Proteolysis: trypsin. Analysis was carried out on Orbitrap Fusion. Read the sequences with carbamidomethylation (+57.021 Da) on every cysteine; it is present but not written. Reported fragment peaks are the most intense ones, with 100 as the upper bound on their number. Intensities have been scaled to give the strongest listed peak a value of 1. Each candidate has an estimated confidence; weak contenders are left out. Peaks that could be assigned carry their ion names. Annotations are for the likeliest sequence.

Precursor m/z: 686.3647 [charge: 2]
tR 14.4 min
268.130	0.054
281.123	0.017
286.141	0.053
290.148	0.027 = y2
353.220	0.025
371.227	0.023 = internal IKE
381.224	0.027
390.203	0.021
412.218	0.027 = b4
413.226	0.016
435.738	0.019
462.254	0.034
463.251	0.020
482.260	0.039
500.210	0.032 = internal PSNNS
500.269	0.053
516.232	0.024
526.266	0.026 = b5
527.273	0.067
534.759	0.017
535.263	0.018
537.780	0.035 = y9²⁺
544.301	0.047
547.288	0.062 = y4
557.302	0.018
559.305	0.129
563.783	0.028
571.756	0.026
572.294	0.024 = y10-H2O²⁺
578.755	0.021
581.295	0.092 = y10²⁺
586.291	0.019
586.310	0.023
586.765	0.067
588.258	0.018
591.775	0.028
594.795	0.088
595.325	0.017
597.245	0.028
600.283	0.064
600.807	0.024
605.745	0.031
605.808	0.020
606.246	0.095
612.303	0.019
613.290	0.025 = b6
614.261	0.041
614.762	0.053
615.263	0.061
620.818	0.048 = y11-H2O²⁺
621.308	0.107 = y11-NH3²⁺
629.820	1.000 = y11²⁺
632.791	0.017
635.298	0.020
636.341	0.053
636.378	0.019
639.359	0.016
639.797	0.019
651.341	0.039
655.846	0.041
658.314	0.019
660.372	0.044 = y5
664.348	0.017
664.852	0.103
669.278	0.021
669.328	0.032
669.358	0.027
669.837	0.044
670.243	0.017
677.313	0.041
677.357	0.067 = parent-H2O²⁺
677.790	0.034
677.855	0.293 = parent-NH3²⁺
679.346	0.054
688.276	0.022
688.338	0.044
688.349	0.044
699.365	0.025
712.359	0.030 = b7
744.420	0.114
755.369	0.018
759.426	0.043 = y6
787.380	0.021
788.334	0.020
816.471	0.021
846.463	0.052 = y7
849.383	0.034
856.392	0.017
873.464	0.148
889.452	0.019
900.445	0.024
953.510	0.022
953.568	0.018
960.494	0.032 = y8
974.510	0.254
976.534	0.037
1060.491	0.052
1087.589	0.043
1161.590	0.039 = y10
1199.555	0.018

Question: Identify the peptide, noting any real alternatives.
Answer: {"IPSNNSVIKEDR": 0.99}

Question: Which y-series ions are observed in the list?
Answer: y2, y4, y5, y6, y7, y8, y9, y10 and y11.